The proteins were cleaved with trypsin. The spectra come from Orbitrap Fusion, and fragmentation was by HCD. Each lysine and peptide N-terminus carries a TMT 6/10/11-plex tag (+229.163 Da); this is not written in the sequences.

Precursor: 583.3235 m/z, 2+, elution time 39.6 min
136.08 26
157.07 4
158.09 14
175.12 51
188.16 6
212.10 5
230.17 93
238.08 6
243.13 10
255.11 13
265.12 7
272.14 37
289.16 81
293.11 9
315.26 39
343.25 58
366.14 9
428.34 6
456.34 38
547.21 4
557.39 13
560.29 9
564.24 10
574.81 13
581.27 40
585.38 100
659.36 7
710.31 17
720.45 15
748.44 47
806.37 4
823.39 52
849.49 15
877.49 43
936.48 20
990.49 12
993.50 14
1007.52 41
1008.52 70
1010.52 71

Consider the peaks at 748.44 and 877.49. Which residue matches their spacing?
Taking the difference yields 129.05, in agreement with glutamate (E), residue mass 129.04.

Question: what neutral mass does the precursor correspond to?
Take the m/z, subtract 1.00728, multiply what remains by 2, and you get 1164.632 Da.

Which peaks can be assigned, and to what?
175.12: y(1)+ | 289.16: y(2)+ | 581.27: y(4)+ | 710.31: y(5)+ | 823.39: y(6)+ | 343.25: b(1)+ | 456.34: b(2)+ | 585.38: b(3)+ | 748.44: b(4)+ | 877.49: b(5)+ | 158.09: y(1)-NH3+ | 272.14: y(2)-NH3+ | 564.24: y(4)-NH3+ | 806.37: y(6)-NH3+ | 315.26: a(1)+ | 428.34: a(2)+ | 557.39: a(3)+ | 720.45: a(4)+ | 849.49: a(5)+ | 574.81: prec-NH3++ | 243.13: IE internal | 265.12: EY-CO internal | 293.11: EY internal | 136.08: imm(Y) | 230.17: cleaved tag

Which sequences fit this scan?
IIEYENR 0.99

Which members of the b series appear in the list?
b1, b2, b3, b4 and b5.

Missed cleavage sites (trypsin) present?
Zero.